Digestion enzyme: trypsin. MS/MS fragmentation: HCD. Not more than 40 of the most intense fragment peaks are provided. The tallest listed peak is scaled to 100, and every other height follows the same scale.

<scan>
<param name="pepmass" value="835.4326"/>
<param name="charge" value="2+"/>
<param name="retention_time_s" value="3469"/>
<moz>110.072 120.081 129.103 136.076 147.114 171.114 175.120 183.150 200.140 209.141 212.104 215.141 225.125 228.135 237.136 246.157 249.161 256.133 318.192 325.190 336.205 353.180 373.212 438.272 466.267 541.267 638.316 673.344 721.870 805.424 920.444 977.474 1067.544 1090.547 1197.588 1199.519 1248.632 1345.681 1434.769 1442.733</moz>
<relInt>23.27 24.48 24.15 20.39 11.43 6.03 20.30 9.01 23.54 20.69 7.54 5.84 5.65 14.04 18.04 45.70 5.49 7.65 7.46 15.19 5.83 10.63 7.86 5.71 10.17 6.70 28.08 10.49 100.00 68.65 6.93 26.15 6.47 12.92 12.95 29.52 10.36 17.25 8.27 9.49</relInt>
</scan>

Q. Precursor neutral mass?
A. The expression (m/z − 1.00728) × 2 evaluates to 1668.851 Da.

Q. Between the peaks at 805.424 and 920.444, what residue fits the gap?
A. A residue mass of 115.027, that of aspartate (D), matches the observed gap of 115.020.

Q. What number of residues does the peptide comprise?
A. The peptide has 16 residues.

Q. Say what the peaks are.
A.
ion	m/z
y1	175.120
y2	246.157
y7	805.424
y8	920.444
y9	977.474
y12	1248.632
y13	1345.681
y13++	673.344
y14	1442.733
y14++	721.870
b2	228.135
b3	325.190
a2	200.140
int. IG	171.114
int. PPSAI	466.267
int. PSAIGD	541.267
Imm-F	120.081

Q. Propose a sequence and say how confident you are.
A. NLPPSAIGDPSIFDAR [99%]

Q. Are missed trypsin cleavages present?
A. Count: 0.

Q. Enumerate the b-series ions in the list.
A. b2 and b3.

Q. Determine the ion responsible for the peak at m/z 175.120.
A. m/z 175.120 = y1; the last residue (R), charge 1+.